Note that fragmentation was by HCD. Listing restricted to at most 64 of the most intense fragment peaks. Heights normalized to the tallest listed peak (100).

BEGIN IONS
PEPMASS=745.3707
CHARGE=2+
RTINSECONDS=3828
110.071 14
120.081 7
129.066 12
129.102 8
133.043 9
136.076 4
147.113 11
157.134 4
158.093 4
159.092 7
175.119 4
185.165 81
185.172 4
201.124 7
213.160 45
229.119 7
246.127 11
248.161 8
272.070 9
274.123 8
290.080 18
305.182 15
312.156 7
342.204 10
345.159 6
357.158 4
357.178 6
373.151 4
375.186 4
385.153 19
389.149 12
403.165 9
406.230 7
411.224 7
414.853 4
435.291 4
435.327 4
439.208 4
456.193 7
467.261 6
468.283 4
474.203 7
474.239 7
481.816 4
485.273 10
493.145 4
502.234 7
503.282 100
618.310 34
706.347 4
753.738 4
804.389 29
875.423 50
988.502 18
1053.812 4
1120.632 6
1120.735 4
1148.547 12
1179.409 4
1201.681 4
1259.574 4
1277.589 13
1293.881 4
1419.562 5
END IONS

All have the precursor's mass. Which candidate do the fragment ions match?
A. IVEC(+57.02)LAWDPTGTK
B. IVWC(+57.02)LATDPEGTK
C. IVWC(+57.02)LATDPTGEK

IVEC(+57.02)LAWDPTGTK, labeled A.

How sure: very strong, 99%
Explained peaks: 129.102 is y1-18, 133.043 is C(cam) immonium, 147.113 is y1, 159.092 is W immonium, 185.165 is a2, 201.124 is int(VE-28), 213.160 is b2, 229.119 is int(VE), 246.127 is int(C(+57.02)L-28), 248.161 is y2, 272.070 is int(EC(+57.02)-18), 274.123 is int(C(+57.02)L), 290.080 is int(EC(+57.02)), 305.182 is y3, 342.204 is b3, 345.159 is int(C(+57.02)LA), 357.178 is int(PTGT), 373.151 is int(AWD), 385.153 is int(EC(+57.02)L-18), 389.149 is int(VEC(+57.02)), 403.165 is int(EC(+57.02)L), 406.230 is y4, 474.203 is int(EC(+57.02)LA), 474.239 is a4, 485.273 is y5-18, 502.234 is b4, 503.282 is y5, 618.310 is y6, 804.389 is y7, 875.423 is y8, 988.502 is y9, 1148.547 is y10, 1259.574 is y11-18, 1277.589 is y11